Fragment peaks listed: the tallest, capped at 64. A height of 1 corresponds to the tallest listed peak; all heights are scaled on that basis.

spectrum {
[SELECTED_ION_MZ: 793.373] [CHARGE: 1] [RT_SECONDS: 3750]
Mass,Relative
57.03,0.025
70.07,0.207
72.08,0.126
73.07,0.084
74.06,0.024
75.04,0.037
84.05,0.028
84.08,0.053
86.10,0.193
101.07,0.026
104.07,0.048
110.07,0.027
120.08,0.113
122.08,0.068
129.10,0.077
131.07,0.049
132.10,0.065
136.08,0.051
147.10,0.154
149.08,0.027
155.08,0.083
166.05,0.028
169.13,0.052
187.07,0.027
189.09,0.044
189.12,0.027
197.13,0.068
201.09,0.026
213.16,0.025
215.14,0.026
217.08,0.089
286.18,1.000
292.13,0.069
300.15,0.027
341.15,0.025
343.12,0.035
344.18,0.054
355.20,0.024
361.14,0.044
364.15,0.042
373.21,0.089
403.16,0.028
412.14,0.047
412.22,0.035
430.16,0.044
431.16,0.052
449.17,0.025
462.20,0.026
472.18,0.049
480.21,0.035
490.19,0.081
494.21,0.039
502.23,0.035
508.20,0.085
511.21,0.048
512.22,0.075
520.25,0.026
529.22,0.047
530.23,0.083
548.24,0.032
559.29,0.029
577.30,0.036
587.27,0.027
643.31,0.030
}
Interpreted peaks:
m/z 70.07: imm. P
m/z 84.05: imm. E-H2O
m/z 86.10: imm. L/I
m/z 120.08: imm. F
m/z 132.10: y1
m/z 155.08: int(PG)
m/z 189.09: a2
m/z 189.12: y2
m/z 217.08: b2
m/z 286.18: y3
m/z 292.13: int(FGS)
m/z 355.20: y4-H2O
m/z 364.15: b3
m/z 373.21: y4
m/z 403.16: b4-H2O
m/z 412.22: y5-H2O
m/z 480.21: a5
m/z 490.19: b5-H2O
m/z 508.20: b5
m/z 559.29: y6-H2O
m/z 577.30: y6
Putative IDs: {"SEFGSPGL": "99%"}
Formula: C35H52N8O13; Monoisotopic mass: 792.3654 Da; Bond coverage: 6 of 7; From protein: Microtubule-associated protein 1S (MAP1S, Q66K74); Position in protein: 22-29; Stretches of unproven order: S1-E2

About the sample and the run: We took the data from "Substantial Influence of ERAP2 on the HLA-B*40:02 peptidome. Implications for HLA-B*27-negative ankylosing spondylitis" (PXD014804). In terms of species, the sample is from Homo sapiens. Sample conditions: strain: HMy2.C1R transfected with HLA-B*40:02; material: B lymphoblastoid cells; extract: HLA class I-bound peptides (W6/32 immunoaffinity, acid elution). Prep note: protease digestion skipped. Instrument: Q Exactive (fragmentation by HCD).